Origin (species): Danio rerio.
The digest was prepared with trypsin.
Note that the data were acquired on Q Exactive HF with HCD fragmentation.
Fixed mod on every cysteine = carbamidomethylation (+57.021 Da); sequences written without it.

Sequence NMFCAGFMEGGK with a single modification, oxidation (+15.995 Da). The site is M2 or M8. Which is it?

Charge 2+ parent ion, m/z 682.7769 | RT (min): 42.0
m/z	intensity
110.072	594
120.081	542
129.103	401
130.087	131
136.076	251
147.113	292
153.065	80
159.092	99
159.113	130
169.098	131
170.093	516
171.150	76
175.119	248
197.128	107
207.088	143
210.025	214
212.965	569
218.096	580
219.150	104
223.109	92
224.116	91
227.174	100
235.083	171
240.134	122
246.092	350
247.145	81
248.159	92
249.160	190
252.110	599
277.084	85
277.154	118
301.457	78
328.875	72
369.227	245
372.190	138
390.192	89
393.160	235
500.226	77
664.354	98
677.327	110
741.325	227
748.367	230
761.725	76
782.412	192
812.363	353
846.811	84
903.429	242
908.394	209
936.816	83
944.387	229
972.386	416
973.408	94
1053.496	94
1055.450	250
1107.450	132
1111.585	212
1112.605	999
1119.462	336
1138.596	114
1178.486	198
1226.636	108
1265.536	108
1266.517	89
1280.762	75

The modification lies on M8, hence NMFCAGFM(ox)EGGK. The ion evidence from b2 at 246.092, y8 at 812.363 and y9 at 972.386 matches a modified M8 and not a modification on M2.

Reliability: 0.99
Fragment matches: 147.113 [y1]; 741.325 [y7]; 812.363 [y8]; 972.386 [y9]; 1119.462 [y10]; 246.092 [b2]; 393.160 [b3]; 129.103 [y1-H2O]; 130.087 [y1-NH3]; 372.190 [y4-H2O]; 677.327 [y7-CH4SO]; 748.367 [y8-CH4SO]; 908.394 [y9-CH4SO]; 218.096 [a2]; 120.081 [Imm-F]